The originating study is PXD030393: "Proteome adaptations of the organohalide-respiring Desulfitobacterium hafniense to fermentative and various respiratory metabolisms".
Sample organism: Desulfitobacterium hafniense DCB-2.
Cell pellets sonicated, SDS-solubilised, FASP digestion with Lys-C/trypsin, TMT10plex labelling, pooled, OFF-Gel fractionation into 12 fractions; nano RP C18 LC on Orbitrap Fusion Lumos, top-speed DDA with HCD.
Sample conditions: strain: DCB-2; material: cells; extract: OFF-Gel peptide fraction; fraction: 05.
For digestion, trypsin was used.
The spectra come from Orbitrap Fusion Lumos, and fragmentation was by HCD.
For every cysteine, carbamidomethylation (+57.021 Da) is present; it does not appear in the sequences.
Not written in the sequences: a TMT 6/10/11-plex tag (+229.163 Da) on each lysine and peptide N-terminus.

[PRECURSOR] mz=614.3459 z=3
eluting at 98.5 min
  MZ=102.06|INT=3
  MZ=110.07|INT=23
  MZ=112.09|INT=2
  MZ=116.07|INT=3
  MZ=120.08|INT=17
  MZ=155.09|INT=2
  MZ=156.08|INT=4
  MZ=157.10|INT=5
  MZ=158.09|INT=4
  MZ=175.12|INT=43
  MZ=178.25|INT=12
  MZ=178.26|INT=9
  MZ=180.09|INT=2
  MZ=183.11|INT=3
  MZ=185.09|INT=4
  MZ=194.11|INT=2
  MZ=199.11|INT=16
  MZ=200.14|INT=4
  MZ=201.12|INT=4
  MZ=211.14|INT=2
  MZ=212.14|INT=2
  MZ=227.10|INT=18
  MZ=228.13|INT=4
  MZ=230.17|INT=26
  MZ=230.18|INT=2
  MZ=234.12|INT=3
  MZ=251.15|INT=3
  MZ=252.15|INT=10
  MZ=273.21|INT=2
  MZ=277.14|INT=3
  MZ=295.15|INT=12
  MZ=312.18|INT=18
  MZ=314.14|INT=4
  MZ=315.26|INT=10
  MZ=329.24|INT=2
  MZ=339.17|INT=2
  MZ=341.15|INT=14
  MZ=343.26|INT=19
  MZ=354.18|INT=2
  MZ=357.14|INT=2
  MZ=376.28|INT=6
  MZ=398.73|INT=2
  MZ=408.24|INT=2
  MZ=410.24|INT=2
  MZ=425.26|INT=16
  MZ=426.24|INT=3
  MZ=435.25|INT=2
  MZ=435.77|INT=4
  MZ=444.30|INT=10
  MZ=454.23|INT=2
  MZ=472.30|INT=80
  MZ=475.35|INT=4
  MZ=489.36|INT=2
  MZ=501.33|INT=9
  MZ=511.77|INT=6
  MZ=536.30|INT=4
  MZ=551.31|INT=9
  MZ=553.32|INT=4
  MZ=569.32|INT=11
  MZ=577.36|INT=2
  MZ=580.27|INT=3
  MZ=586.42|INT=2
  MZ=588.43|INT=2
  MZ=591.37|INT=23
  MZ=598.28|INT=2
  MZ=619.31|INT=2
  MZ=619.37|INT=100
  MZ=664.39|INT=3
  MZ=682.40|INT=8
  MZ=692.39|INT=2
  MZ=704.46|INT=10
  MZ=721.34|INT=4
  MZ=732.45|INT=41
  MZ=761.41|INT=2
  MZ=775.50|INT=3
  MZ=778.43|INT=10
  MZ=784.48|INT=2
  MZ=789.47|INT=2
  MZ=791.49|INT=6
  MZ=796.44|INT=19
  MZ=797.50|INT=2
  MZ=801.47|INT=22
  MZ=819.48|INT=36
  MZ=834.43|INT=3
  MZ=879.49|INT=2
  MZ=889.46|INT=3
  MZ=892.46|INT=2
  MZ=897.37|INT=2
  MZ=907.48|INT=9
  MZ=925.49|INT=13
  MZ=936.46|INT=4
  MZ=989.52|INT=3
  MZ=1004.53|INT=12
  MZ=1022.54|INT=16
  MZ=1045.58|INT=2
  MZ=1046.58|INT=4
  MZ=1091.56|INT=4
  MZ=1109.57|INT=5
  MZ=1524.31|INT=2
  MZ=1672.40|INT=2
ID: no peptide assigned